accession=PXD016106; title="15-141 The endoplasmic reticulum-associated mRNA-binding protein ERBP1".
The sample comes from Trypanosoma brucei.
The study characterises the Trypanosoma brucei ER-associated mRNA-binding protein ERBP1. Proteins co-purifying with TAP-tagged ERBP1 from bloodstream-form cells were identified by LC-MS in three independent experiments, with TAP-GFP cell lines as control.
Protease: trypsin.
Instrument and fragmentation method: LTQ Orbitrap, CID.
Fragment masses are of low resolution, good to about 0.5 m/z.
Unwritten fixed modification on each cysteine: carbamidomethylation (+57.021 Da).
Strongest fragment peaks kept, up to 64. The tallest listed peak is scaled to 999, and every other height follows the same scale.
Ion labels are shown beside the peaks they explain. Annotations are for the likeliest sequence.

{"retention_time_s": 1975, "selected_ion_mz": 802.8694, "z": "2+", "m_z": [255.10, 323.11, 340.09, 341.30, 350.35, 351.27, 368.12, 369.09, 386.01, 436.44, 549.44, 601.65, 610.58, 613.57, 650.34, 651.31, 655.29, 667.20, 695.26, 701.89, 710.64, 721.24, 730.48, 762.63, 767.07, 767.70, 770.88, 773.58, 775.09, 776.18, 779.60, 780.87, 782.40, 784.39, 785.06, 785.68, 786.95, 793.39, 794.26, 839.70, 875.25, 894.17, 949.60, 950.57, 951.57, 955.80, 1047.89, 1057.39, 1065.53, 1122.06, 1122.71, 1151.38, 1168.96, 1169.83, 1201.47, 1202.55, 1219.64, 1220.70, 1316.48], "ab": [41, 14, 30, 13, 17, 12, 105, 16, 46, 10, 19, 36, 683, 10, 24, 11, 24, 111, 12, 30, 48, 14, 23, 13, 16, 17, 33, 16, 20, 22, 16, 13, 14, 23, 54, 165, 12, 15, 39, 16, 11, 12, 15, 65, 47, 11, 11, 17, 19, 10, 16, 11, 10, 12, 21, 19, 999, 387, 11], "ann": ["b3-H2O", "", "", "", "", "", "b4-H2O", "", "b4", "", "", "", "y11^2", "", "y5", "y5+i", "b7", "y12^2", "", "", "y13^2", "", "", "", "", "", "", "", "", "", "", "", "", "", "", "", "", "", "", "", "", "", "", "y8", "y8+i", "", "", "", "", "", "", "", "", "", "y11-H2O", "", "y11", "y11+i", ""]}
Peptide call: GQSIPGDGNETLM[Oxidation]NR, very strong
Mods: oxidation on M13; Chemical formula: C63H105N21O26S; Calculated monoisotopic mass: 1603.7260 Da; Mass error: -1.1 ppm; Intensity explained: 73%; Backbone bonds with an ion: 5 of 14; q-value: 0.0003; Protein match: Uncharacterized protein (Tb06.30P15.340, Q586I0); Position in protein: 537-551; Species: Trypanosoma brucei; Order taken from the database: G1-Q2, P5-D7, G8-E10, T11-R15